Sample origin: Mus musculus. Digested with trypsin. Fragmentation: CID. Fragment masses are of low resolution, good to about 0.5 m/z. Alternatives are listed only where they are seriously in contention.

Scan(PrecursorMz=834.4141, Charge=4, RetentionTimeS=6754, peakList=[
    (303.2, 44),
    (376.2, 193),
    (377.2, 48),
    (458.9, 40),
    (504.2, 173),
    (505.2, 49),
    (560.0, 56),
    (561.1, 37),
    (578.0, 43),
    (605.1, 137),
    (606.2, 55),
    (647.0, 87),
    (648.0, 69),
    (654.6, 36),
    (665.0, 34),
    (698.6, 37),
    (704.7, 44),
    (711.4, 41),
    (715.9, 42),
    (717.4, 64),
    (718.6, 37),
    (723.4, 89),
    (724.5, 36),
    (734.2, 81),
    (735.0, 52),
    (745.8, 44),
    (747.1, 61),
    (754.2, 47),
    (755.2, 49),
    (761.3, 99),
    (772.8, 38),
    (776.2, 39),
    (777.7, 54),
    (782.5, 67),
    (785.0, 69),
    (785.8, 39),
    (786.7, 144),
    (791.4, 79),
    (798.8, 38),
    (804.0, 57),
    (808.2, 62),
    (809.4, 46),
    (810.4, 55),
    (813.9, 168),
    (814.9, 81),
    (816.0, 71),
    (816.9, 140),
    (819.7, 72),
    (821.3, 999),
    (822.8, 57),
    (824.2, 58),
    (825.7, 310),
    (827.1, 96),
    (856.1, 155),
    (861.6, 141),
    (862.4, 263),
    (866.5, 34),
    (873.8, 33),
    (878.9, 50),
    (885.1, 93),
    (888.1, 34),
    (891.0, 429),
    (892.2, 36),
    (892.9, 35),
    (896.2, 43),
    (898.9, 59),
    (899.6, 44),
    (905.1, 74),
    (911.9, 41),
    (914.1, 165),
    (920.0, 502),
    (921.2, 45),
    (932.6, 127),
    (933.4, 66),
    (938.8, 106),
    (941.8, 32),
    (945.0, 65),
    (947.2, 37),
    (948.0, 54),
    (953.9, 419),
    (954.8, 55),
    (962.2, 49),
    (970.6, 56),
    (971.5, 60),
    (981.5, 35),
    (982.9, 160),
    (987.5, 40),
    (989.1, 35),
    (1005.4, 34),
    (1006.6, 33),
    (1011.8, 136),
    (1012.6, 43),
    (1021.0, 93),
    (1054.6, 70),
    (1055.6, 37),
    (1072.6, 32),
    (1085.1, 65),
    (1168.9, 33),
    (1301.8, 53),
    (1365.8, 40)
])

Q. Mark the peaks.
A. {"376.2": "y1", "504.2": "y2", "605.1": "y3", "734.2": "y4", "1021.0": "y15²⁺", "723.4": "y17³⁺", "761.3": "y18³⁺", "813.9": "y20³⁺", "891.0": "y23³⁺", "920.0": "y24³⁺", "953.9": "y25³⁺", "578.0": "b5", "665.0": "b6", "896.2": "b9", "647.0": "b6-H2O", "821.3": "b8-H2O", "377.2": "y1 13C", "505.2": "y2 13C", "606.2": "y3 13C"}

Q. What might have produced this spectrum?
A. (ac)-MESSTSSSGSALGAVDPQLQHFIEVETQK(tmt)
How sure: 0.99
Other candidates: nothing close

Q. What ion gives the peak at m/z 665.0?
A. You are looking at b6 at m/z 665.0, which corresponds to the first 6 residues (MESSTS), charge 1+.

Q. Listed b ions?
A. b5, b6 and b9.